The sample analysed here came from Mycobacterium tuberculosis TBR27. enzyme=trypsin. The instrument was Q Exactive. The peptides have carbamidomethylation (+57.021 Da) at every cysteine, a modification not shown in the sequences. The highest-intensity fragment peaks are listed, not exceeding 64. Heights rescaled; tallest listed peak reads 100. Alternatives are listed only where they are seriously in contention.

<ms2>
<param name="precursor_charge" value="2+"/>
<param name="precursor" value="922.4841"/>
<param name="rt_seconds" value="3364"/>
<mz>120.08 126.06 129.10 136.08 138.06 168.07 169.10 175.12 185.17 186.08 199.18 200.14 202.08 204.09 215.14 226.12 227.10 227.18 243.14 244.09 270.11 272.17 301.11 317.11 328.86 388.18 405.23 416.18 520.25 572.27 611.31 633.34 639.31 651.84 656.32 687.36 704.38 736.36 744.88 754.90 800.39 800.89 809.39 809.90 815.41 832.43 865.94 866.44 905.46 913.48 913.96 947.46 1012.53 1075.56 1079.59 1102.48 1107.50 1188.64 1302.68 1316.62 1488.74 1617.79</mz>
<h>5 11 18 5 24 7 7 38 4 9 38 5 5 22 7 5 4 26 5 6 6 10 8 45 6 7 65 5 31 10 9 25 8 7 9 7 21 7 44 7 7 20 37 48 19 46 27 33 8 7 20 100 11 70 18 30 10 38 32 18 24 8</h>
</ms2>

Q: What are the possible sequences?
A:
* ILEGENLKDQALDMVR (0.99)

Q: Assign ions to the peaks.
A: 175.12 (y1) | 199.18 (a2) | 215.14 (int LE-CO) | 227.18 (b2) | 243.14 (int LE) | 244.09 (int EN) | 301.11 (int GEN) | 405.23 (y3) | 520.25 (y4) | 633.34 (y5) | 651.84 (y11(2+)) | 656.32 (b6) | 704.38 (y6) | 736.36 (y13-NH3(2+)) | 744.88 (y13(2+)) | 800.39 (y14-H2O(2+)) | 800.89 (y14-NH3(2+)) | 809.39 (y14(2+)) | 809.90 (y14(2+) iso1) | 815.41 (y7-NH3) | 832.43 (y7) | 865.94 (y15(2+)) | 866.44 (y15(2+) iso1) | 913.48 (precursor-H2O(2+)) | 913.96 (precursor-NH3(2+)) | 947.46 (y8) | 1012.53 (b9) | 1075.56 (y9) | 1188.64 (y10) | 1302.68 (y11) | 1488.74 (y13) | 1617.79 (y14)

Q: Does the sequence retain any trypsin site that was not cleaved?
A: Number missed: 1, directly after K8.

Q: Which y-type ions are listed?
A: y1, y3, y4, y5, y6, y7, y8, y9, y10, y11, y13, y14 and y15.

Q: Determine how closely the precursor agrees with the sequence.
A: We calculate m/z 922.4828, so the error is +1.5 ppm.

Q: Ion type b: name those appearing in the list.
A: b2, b6 and b9.